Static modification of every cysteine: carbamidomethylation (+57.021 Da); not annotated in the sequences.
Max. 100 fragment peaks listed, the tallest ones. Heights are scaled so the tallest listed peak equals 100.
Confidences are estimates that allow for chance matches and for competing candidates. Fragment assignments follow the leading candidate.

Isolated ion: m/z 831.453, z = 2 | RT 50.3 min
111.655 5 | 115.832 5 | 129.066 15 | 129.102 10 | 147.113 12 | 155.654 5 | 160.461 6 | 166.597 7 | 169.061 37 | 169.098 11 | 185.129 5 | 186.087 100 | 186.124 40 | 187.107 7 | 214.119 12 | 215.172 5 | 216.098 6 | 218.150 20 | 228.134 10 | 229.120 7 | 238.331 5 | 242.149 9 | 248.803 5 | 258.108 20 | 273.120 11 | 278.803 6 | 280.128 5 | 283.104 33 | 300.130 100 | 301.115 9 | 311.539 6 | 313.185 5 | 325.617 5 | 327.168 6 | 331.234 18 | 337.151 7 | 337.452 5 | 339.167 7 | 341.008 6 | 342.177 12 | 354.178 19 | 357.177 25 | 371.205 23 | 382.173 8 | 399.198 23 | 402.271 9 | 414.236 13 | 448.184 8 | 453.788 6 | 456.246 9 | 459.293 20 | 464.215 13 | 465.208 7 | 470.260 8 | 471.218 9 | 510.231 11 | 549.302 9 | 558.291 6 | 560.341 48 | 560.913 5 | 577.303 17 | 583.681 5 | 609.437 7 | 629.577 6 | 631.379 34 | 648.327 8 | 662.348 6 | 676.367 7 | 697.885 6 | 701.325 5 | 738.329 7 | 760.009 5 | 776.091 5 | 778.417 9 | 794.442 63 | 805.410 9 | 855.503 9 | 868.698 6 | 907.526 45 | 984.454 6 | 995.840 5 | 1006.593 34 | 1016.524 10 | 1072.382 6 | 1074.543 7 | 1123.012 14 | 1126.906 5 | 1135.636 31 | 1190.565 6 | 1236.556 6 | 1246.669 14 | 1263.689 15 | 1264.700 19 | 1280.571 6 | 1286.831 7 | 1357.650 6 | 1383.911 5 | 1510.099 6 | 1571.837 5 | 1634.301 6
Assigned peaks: 147.113 y(1) +K | 218.150 y(2) +A | 331.234 y(3) +L | 402.271 y(4) +A | 459.293 y(5) +G | 560.341 y(6) +T | 631.379 y(7) +A | 794.442 y(8) +Y | 907.526 y(9) +I | 1006.593 y(10) +V | 1135.636 y(11) +Q[Deamidated] | 1263.689 y(12) +Q | 186.087 b(2) +GQ | 300.130 b(3) +N | 399.198 b(4) +V | 129.102 y(1)-H2O | 1246.669 y(12)-NH3 | 169.061 b(2)-NH3 | 283.104 b(3)-NH3 | 382.173 b(4)-NH3 | 510.231 b(5)-NH3 | 371.205 a(4) | 129.066 int GA | 185.129 int AL | 186.124 int NV-CO | 214.119 int NV | 228.134 int VQ | 229.120 int Q[Deamidated]V | 242.149 int GAL | 258.108 int QQ[Deamidated] | 313.185 int GALA | 342.177 int QNV | 357.177 int VQQ[Deamidated] | 456.246 int VQQ[Deamidated]V | 470.260 int QQ[Deamidated]VI | 471.218 int NVQQ[Deamidated] | 1264.700 y(12) isotope
Assignment: GQNVQQ[Deamidated]VIYATGALAK
Probability correct: 98%
Modified residues: deamidation on Q6
Molecular formula: C73H120N20O24
Protein: Myosin-7 (MYH7, P12883)
Residues: 414-429
Species: Homo sapiens
Stretches of unproven order: G1-Q2

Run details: Organism of origin: Homo sapiens. Sample conditions: clinical group: histologically normal; time: adult; material: esophagus; extract: basic reversed-phase peptide fractionation; method: basic reversed-phase fractionation, LTQ Orbitrap Velos; fraction: 18. The protein sample was treated with trypsin for digestion. MS/MS fragmentation: HCD.